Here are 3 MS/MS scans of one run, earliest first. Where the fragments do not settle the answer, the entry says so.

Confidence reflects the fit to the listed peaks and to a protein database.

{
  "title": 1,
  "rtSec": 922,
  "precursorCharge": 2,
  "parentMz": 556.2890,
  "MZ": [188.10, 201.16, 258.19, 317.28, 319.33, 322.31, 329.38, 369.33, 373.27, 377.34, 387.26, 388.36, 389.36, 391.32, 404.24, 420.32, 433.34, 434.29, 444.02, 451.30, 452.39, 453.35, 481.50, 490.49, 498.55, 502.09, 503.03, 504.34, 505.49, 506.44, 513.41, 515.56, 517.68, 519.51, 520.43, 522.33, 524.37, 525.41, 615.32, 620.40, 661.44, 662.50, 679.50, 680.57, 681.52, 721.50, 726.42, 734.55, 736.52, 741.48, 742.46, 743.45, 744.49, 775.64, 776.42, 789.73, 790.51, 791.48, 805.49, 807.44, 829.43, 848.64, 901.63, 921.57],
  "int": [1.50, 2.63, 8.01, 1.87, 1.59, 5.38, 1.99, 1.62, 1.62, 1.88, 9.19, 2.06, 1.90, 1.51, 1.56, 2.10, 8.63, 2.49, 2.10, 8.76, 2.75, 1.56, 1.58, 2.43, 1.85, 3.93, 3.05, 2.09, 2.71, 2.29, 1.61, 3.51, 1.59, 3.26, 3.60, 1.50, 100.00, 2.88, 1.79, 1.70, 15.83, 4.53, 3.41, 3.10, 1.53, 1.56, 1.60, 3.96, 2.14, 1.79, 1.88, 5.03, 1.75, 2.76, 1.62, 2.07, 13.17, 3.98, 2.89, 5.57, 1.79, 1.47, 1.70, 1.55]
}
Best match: no reliable match

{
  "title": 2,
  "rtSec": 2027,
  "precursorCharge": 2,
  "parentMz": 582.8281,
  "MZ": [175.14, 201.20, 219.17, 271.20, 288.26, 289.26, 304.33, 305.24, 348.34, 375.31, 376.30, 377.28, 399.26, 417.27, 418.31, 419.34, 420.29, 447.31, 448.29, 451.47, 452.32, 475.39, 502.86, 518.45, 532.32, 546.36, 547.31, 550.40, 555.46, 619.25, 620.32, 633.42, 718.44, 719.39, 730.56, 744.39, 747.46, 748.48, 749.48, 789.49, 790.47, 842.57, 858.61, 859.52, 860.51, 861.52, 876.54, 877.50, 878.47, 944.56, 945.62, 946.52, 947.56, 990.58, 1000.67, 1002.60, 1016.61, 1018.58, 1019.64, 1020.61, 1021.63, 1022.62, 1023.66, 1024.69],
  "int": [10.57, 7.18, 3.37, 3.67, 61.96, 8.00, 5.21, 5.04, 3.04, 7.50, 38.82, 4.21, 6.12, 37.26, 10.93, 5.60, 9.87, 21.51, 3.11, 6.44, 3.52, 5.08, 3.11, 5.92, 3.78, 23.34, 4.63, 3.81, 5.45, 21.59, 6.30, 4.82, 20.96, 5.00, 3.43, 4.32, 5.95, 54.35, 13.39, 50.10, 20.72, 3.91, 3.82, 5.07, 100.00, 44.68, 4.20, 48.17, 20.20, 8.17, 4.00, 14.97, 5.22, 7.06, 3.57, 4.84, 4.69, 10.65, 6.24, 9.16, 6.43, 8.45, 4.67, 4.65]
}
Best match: (+304.21)-AAVSDELR
Assignment confidence: 95%
Alternative assignments: n/a
Precursor error: -3.1 ppm
Interpreted peaks:
ion	m/z
y2	288.26
b5	748.48
y7	789.49
b6	877.50
b1	376.30
y3	417.27
b3	546.36
y5	619.25
b2	447.31
y6	718.44
y7+i	790.47
b6+i	878.47
b5+i	749.48
y3+i	418.31
y1	175.14
b7	990.58
y5+i	620.32
y3-H2O	399.26
a3	518.45
b6-H2O	859.52
y6+i	719.39
b4	633.42
b3+i	547.31
b1+i	377.28
y4	532.32
y2-NH3	271.20
b2+i	448.29
a1	348.34

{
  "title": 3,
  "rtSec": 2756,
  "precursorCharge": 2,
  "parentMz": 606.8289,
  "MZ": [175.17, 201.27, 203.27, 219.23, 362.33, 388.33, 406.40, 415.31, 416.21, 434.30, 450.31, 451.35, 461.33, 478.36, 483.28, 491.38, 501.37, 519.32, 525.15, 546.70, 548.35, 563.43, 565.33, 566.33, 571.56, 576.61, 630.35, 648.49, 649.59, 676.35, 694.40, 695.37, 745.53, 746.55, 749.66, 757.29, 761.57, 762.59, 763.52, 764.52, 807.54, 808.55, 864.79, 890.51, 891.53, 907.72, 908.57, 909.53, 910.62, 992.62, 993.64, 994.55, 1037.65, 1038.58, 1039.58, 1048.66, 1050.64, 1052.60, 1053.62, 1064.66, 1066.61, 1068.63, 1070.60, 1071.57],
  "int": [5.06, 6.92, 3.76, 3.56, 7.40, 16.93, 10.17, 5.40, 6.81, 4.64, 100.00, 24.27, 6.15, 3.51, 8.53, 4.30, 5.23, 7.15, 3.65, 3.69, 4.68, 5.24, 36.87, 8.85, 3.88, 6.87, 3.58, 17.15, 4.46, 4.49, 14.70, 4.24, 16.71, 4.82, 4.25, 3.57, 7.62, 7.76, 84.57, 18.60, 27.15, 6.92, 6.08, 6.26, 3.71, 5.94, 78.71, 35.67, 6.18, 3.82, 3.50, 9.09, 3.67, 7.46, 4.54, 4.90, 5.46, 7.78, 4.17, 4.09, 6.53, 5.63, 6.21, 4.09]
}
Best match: no confident match

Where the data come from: Origin (species): Rattus rattus. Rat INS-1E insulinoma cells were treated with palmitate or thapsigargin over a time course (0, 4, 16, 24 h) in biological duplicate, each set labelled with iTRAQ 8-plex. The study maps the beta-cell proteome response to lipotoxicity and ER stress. Recorded for this sample: material: INS-1E insulinoma cells; strain: INS-1E. The sample was digested using trypsin. Fragmentation by CID; spectra measured on LTQ Orbitrap Velos. Fragments were measured at unit resolution, so match them within 0.5 m/z.